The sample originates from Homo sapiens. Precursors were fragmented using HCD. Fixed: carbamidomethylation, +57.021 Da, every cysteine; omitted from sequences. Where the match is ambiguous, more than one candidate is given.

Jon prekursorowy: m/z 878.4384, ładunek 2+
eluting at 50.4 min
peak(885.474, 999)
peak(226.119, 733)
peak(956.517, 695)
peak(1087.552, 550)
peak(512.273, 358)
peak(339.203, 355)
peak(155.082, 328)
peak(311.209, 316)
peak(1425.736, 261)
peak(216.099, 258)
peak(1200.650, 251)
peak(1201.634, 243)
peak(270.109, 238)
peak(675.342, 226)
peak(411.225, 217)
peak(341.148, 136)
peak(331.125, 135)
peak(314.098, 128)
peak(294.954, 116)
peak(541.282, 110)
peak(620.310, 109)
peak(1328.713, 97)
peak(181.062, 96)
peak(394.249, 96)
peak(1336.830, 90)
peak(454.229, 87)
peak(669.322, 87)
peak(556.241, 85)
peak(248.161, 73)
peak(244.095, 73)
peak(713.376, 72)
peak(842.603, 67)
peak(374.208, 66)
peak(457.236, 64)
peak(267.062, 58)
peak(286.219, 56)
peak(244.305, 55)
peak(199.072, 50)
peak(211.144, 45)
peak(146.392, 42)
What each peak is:
| m/z | ion |
|---|---|
| 155.082 | int PG |
| 199.072 | b2-NH3+ |
| 211.144 | int PI |
| 216.099 | b2+ |
| 226.119 | int PGA |
| 244.095 | int QD |
| 248.161 | y2+ |
| 270.109 | int DPG |
| 314.098 | b3-NH3+ |
| 331.125 | b3+ |
| 339.203 | int PGAL |
| 341.148 | int QDP |
| 374.208 | int PIY |
| 411.225 | y3+ |
| 512.273 | y4+ |
| 541.282 | int PGALMA |
| 556.241 | b6+ |
| 669.322 | b7+ |
| 675.342 | y5+ |
| 713.376 | y13++ |
| 885.474 | y7+ |
| 956.517 | y8+ |
| 1087.552 | y9+ |
| 1200.650 | y10+ |
| 1328.713 | y12+ |
| 1425.736 | y13+ |
Candidate: SQDPGALMAPIYTYTK
Conf.: 0.99
Elemental formula: C79H122N18O25S
Bond coverage: 11 of 15
Protein: 72 kDa type IV collagenase (MMP2, P08253)
Residues: 414-429
Organism: Homo sapiens
Neutral mass: 1754.862 Da